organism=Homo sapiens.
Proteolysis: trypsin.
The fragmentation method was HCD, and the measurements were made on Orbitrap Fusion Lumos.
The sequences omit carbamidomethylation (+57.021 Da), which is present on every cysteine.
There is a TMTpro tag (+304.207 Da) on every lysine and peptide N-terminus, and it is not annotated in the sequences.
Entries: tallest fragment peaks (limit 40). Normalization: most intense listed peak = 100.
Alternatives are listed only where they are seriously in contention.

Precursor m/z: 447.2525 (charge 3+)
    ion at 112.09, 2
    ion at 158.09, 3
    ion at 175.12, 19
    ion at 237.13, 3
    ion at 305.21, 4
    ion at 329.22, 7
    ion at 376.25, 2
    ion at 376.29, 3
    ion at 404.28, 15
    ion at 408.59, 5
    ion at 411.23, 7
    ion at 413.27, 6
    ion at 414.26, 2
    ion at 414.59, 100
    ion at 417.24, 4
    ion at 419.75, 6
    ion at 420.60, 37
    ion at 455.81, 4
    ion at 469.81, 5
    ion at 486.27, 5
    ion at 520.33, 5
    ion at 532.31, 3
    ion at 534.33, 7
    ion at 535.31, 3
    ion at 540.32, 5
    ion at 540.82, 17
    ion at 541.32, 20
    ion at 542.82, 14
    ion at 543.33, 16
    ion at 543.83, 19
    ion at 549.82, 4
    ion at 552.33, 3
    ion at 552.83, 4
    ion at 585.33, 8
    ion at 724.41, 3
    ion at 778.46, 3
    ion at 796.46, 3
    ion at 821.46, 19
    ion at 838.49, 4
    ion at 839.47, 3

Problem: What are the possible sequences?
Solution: VPRVS(+79.97)LER
Est. probability: 99%
Could also be: none close

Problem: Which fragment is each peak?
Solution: 112.09 (imm R-NH3) | 158.09 (y1-NH3) | 175.12 (y1) | 305.21 (intact tag) | 329.22 (b3++) | 376.29 (a1) | 404.28 (b1) | 413.27 (b5-H3PO4++) | 414.59 (p-H3PO4+++) | 417.24 (y3) | 419.75 (y7-H3PO4++) | 469.81 (b6-H3PO4++) | 486.27 (y4-H3PO4) | 534.33 (b7-H3PO4++) | 585.33 (y5-H3PO4) | 838.49 (y7-H3PO4)